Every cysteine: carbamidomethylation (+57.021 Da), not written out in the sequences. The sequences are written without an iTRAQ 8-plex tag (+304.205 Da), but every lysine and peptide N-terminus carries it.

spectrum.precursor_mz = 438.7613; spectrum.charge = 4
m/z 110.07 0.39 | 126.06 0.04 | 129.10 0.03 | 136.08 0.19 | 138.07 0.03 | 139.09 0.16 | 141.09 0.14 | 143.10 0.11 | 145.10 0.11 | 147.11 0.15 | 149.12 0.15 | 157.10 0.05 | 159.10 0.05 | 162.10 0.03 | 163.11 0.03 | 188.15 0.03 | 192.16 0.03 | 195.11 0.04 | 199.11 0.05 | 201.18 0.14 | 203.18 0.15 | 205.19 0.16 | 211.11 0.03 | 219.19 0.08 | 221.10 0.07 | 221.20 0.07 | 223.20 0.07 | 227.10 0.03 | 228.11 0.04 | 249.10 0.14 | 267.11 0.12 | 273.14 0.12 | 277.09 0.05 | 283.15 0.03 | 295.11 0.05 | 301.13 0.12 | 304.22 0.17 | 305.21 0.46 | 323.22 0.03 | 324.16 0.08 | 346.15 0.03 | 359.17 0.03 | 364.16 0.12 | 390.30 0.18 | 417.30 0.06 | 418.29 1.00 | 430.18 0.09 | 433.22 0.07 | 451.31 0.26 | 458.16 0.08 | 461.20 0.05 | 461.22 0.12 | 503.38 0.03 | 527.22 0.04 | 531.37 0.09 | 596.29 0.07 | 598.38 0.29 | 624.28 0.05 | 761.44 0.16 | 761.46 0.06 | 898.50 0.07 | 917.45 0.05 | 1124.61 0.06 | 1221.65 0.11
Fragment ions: 451.31 [y1+ +K], 598.38 [y2+ +F], 761.44 [y3+ +Y], 898.50 [y4+ +H], 1221.65 [y7+ +PPE], 418.29 [b1+ +L], 531.37 [b2+ +L], 390.30 [a1+], 503.38 [a2+], 527.22 [internal PEHY], 110.07 [Imm-H], 136.08 [Imm-Y], 305.21 [cleaved tag]
Peptide call: LLPPEHYFK
Confidence: 0.99
Modified residues: only the fixed ones; Mass error: -4.0 ppm; Share of listed intensity explained: 45%; Backbone bonds with an ion: 6 of 8; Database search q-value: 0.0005; Observed mass: 1751.016 Da; Order not shown by the fragments: P3-E5

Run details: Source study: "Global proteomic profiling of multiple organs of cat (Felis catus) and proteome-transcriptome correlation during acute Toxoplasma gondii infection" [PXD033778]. Organism: Felis catus. Experimental condition: time: 7 days post-infection. Proteins were subjected to digestion with trypsin. Instrument: TripleTOF 5600.